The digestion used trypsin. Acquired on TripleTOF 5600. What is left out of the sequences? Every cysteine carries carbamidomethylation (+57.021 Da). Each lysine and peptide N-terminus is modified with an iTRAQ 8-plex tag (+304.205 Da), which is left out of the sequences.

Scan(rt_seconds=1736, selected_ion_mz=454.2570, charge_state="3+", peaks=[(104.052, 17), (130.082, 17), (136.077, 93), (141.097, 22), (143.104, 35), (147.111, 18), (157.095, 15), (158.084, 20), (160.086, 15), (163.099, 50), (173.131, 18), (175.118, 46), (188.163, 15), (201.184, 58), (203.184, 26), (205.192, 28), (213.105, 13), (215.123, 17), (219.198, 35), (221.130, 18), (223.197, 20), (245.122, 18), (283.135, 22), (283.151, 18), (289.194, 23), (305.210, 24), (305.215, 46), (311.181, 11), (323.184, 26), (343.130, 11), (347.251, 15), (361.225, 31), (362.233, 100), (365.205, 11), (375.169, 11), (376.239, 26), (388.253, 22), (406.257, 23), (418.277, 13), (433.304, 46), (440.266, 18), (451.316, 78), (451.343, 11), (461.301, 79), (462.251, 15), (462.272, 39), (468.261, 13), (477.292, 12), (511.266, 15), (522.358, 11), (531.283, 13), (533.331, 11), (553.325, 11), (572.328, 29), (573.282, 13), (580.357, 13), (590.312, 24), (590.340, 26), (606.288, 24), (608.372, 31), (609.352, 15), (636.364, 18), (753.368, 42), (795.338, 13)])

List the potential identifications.
GVFYQTVSR
Confidence: 0.98

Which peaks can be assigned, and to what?
175.118,y(1)
361.225,y(3)
462.272,y(4)
362.233,b(1)
461.301,b(2)
608.372,b(3)
245.122,y(2)-NH3
433.304,a(2)
136.077,immonium Y
305.210,whole tag

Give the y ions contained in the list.
y1, y3 and y4.

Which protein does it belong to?
VWFA domain-containing protein (COL6A1, A0ABI8AFY4), residues 1014 to 1022.

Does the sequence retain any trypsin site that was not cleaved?
None.